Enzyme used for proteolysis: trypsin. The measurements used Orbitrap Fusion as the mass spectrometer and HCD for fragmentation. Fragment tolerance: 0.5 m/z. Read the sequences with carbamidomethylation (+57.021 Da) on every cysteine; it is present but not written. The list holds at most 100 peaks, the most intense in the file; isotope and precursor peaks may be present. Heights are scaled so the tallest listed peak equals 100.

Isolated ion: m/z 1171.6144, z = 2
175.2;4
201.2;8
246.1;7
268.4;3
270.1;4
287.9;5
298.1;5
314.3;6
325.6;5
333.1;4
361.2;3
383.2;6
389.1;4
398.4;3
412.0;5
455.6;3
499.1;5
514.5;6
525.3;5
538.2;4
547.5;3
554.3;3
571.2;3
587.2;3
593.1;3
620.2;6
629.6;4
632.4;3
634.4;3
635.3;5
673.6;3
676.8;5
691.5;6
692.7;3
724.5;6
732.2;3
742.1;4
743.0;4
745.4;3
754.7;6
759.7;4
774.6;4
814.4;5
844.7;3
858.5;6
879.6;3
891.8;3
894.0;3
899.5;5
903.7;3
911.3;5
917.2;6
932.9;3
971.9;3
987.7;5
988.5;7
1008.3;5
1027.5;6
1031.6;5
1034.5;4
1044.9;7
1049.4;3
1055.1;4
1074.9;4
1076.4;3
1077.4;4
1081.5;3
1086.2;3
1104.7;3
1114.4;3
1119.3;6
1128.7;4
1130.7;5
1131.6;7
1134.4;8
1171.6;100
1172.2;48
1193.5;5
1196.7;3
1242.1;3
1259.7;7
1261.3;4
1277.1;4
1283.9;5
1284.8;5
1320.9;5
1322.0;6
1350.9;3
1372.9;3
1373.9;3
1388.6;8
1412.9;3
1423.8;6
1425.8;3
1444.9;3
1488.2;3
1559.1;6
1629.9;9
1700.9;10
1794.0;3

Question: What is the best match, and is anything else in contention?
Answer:
- LSEALKAADALEAEGVAATVADAR (99%)

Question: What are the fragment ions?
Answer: 175.2: y1, 201.2: b2, 246.1: y2, 361.2: y3, 514.5: b5, 632.4: y6, 774.6: y8, 899.5: b9, 971.9: y20^2+, 1130.7: y12, 1259.7: y13, 1372.9: y14, 1373.9: y14 iso1, 1412.9: b14, 1425.8: y15-18, 1629.9: y17, 1700.9: y18, 1794.0: b19-18

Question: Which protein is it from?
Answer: 1-deoxy-D-xylulose-5-phosphate synthase (dxs, A0A2N9ATQ0), residues 533 to 556; it is shared, with other genes numbering 1.

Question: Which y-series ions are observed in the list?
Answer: y1, y2, y3, y6, y8, y12, y13, y14, y17, y18 and y20.

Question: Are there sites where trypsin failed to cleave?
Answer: 1 altogether: after K6.